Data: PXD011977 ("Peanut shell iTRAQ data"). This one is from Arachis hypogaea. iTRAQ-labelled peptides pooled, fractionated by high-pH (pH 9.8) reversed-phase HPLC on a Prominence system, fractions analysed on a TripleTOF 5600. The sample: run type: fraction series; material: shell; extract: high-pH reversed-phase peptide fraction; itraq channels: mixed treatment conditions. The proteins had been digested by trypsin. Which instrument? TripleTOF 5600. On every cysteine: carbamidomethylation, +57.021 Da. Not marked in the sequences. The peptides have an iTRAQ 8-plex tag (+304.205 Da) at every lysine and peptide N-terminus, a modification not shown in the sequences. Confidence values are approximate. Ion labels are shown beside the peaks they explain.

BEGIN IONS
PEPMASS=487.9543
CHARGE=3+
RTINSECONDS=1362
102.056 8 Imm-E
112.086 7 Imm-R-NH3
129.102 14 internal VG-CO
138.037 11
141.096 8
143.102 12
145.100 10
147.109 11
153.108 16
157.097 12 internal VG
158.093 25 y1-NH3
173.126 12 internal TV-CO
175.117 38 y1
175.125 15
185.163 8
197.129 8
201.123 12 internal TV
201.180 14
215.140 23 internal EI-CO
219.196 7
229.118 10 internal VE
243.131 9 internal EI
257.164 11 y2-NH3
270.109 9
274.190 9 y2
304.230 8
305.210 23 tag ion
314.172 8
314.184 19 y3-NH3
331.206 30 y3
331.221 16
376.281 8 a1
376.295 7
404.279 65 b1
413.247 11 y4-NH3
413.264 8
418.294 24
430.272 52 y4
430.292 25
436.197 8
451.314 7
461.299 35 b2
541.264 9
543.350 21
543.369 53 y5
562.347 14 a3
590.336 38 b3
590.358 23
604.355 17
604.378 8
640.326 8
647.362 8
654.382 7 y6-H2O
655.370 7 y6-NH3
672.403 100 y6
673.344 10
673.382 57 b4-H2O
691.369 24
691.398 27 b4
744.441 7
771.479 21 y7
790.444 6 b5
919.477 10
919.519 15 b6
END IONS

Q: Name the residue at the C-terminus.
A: R = arginine.

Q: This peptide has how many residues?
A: Length: 11 residues.

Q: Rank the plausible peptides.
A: {"VGETVEIVGVR": "99%"}